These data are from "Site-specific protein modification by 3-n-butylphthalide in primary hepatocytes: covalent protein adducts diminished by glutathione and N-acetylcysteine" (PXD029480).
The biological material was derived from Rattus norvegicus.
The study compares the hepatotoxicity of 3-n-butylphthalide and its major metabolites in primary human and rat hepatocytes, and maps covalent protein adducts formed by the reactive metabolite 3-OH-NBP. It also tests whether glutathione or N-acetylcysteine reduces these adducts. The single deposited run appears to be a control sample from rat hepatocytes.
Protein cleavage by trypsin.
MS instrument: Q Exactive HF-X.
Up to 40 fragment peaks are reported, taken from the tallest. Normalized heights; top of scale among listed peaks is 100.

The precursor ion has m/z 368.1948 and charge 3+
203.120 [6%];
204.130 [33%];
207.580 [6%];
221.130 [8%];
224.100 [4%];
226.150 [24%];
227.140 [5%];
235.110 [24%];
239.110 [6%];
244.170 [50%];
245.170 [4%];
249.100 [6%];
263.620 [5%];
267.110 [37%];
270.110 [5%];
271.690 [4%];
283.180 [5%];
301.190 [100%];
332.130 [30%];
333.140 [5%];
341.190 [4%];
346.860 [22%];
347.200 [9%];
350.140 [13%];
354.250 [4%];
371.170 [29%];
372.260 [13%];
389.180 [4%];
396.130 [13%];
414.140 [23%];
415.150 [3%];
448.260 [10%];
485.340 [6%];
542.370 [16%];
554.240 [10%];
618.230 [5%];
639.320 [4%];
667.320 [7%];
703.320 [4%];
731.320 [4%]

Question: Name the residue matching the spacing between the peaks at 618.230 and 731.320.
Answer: Here the gap is 113.090, a match for leucine or isoleucine (L/I) with its residue mass of 113.084.

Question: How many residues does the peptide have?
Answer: 9 residues in total.

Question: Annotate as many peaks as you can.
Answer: y2-NH3 at 227.140 | a2 at 239.110 | y2 at 244.170 | b2-H2O at 249.100 | b2 at 267.110 | y5 2+ at 271.690 | y3-H2O at 354.250 | y3 at 372.260 | b3-H2O at 396.130 | b3 at 414.140 | y4 at 485.340 | y5 at 542.370 | b5-CH4SO at 554.240 | b5 at 618.230 | b6-CH4SO at 667.320 | a6 at 703.320 | b6 at 731.320

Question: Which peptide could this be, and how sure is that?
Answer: {"HEM[+15.9949]FGLKPK": "high, 99%"}